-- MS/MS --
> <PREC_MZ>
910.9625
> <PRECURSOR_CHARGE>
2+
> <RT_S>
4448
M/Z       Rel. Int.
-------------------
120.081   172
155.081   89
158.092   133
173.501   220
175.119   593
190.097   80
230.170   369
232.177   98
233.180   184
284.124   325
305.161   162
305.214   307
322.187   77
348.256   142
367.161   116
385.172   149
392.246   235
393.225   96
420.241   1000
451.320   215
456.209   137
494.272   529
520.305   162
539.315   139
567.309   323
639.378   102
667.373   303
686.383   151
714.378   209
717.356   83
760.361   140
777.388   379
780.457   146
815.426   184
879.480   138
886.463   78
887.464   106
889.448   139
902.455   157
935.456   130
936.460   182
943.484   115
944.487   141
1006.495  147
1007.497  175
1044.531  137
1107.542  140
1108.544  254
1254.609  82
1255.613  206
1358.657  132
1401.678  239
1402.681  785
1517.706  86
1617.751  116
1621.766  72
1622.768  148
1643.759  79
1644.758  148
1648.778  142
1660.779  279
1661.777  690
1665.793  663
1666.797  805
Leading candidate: (+304.21)-DFFTAGTPGETAFR
Estimated confidence: near certain
Modifications: a TMTpro tag on the N-terminus; Elemental formula: C77[13C]7H122N18[15N]2O25; Calculated monoisotopic mass: 1819.9066 Da; Error: +2.1 ppm; Species: Rattus norvegicus; Neutral mass: 1819.910 Da; Stretches of unproven order: P8-E10
Annotated peaks: 175.119 is y1, 322.187 is y2, 393.225 is y3, 494.272 is y4, 777.388 is y7, 935.456 is y9, 1006.495 is y10, 1107.542 is y11, 1254.609 is y12, 1401.678 is y13, 420.241 is b1, 567.309 is b2, 714.378 is b3, 815.426 is b4, 886.463 is b5, 943.484 is b6, 1044.531 is b7, 158.092 is y1-NH3, 305.161 is y2-NH3, 760.361 is y7-NH3, 392.246 is a1, 539.315 is a2, 686.383 is a3, 902.455 is p-NH3++, 284.124 is internal PGE, 385.172 is internal TPGE, 456.209 is internal PGETA, 120.081 is immonium F, 305.214 is cleaved tag, 1007.497 is y10 isotope

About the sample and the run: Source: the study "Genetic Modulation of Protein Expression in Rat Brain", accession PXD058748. The sample comes from Rattus norvegicus. The sample: material: whole brain. Enzyme: trypsin. The fragmentation method was HCD, and the measurements were made on Orbitrap Fusion.